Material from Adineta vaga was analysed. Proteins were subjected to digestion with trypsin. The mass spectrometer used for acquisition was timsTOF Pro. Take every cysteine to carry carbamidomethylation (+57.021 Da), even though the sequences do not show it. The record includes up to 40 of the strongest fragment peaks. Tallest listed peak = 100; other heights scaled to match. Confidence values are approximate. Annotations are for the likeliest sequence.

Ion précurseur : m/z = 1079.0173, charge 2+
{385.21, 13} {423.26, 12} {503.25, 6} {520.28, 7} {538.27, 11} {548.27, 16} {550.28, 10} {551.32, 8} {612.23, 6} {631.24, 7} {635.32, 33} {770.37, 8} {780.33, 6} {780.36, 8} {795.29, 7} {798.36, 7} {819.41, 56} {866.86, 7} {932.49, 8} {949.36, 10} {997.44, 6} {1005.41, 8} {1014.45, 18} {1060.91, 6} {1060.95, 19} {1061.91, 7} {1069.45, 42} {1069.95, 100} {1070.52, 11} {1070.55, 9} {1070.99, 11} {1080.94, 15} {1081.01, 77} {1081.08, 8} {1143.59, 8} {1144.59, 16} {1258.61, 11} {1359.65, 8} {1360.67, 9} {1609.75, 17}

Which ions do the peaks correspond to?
{"385.21": "b4", "520.28": "a5", "538.27": "y4", "548.27": "b5", "635.32": "y5", "770.37": "a7", "780.36": "b7-H2O", "798.36": "b7", "819.41": "y7", "932.49": "y8", "1014.45": "b9", "1143.59": "y10", "1258.61": "y11", "1359.65": "y12", "1609.75": "y14"}

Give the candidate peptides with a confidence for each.
  EAALYSYTDPNLPSPPYMK: 99%

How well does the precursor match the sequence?
The calculated m/z comes out at 1079.0141, for an error of +3.0 ppm.

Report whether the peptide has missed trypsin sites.
Missed cleavages: none.